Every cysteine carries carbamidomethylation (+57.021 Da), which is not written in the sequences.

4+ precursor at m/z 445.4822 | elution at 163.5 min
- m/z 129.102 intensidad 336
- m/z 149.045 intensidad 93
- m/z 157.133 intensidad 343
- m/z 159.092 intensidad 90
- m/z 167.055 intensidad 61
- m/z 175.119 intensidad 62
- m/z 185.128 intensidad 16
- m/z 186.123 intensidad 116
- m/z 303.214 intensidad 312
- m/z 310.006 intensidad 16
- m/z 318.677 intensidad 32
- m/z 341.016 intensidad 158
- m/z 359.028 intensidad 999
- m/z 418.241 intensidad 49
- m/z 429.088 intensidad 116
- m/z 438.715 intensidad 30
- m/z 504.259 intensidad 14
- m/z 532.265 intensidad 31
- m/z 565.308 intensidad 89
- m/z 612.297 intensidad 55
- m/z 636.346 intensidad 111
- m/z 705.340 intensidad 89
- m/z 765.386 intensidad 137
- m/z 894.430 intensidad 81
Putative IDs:
#1 ALGKWSELEEAFDKR: almost certain, 99%
Elemental formula: C80H123N21O25; Theoretical neutral mass: 1777.8999 Da; Intensity explained: 48%; Cleavages seen: 11 of 14; Measured neutral mass: 1777.900 Da
Annotation:
ion	m/z
a2	157.133
y2	303.214
y6	765.386
GK internal	186.123
y5	636.346
imm. W	159.092
y11++	705.340
y4	565.308
y7	894.430
y1	175.119
y10++	612.297
y3	418.241
y5++	318.677
y13+++	532.265
y7-H2O++	438.715
b2	185.128
y8++	504.259

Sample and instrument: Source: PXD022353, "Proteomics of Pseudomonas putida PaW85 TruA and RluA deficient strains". The sample material stems from Pseudomonas putida KT2440. Digested with trypsin. The experiment used LTQ Orbitrap XL as its mass spectrometer.